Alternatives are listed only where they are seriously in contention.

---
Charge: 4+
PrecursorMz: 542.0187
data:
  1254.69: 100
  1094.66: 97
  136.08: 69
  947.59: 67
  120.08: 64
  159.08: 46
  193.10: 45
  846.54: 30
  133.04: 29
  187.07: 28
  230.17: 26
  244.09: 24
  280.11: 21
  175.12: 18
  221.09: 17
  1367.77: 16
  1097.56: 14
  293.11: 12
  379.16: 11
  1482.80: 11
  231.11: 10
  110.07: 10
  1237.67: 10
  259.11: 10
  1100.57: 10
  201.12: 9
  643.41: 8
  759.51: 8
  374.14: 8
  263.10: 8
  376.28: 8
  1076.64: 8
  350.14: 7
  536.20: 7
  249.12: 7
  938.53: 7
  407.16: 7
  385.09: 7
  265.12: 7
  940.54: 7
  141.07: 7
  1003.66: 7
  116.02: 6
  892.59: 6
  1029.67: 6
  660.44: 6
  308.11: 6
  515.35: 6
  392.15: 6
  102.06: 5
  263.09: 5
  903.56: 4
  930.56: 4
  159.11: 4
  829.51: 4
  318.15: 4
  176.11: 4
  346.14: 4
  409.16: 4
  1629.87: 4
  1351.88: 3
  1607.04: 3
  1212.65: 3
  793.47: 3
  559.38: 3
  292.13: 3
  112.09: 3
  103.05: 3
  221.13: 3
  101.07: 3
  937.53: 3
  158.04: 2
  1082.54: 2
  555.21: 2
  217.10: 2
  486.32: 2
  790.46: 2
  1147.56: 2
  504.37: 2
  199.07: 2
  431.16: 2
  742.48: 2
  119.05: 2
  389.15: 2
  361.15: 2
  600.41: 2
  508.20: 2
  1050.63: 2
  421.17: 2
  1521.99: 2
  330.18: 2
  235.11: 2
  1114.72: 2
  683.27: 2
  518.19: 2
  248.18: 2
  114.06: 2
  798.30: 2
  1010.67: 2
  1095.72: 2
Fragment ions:
| m/z | ion |
|---|---|
| 175.12 | y1 +R |
| 660.44 | y3 +QK[TMT6plex] |
| 759.51 | y4 +V |
| 846.54 | y5 +S |
| 947.59 | y6 +T |
| 1094.66 | y7 +F |
| 1254.69 | y8 +C[Carbamidomethyl] |
| 1367.77 | y9 +I |
| 1482.80 | y10 +D |
| 1629.87 | y11 +F |
| 187.07 | b2 +DA |
| 244.09 | b3 +G |
| 407.16 | b4 +Y |
| 536.20 | b5 +E |
| 683.27 | b6 +F |
| 798.30 | b7 +D |
| 515.35 | y2-NH3 |
| 643.41 | y3-NH3 |
| 742.48 | y4-NH3 |
| 829.51 | y5-NH3 |
| 930.56 | y6-NH3 |
| 1076.64 | y7-H2O |
| 1237.67 | y8-NH3 |
| 389.15 | b4-H2O |
| 518.19 | b5-H2O |
| 159.08 | a2 |
| 379.16 | a4 |
| 508.20 | a5 |
| 193.10 | internal-GY-CO |
| 221.09 | internal-GY |
| 221.13 | internal-FT-CO |
| 231.11 | internal-FT-H2O |
| 235.11 | internal-FD-CO |
| 249.12 | internal-FT |
| 263.10 | internal-FD |
| 265.12 | internal-YE-CO |
| 280.11 | internal-C[Carbamidomethyl]F-CO |
| 292.13 | internal-AGY |
| 293.11 | internal-YE |
| 308.11 | internal-C[Carbamidomethyl]F |
| 350.14 | internal-GYE |
| 374.14 | internal-EFD-H2O |
| 392.15 | internal-EFD |
| 409.16 | internal-C[Carbamidomethyl]FT |
| 421.17 | internal-AGYE |
| 486.32 | internal-QK[TMT6plex] |
| 555.21 | internal-YEFD |
| 101.07 | Q immonium |
| 102.06 | E immonium |
| 112.09 | R-NH3 immonium |
| 120.08 | F immonium |
| 133.04 | C(cam) immonium |
| 136.08 | Y immonium |
| 230.17 | cleaved tag |
Match: DAGYEFDIC[Carbamidomethyl]FTSVQK[TMT6plex]R 0.99
Modifications: carbamidomethylation on C9 and a TMT 6/10/11-plex tag on K15
Matched intensity: 82%
Cleavages seen: 13 of 15
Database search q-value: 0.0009
Residues whose order the peaks leave open: D1-A2, Q14-K15

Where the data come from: The specimen is from Homo sapiens. Experimental condition: strain: iPSC line with NKX2-1 GFP and SFTPC tdTomato reporters; material: iPSC-derived alveolar epithelial type 2 cells; genotype: doxycycline-inducible KRAS G12D in AAVS1; extract: whole proteome; tmt mix: doxycycline vs vehicle. Proteins were proteolysed with trypsin. Analysis was carried out on Q Exactive HF-X. Fragment m/z values are singly charged equivalents where a charge could be assigned, and as recorded otherwise.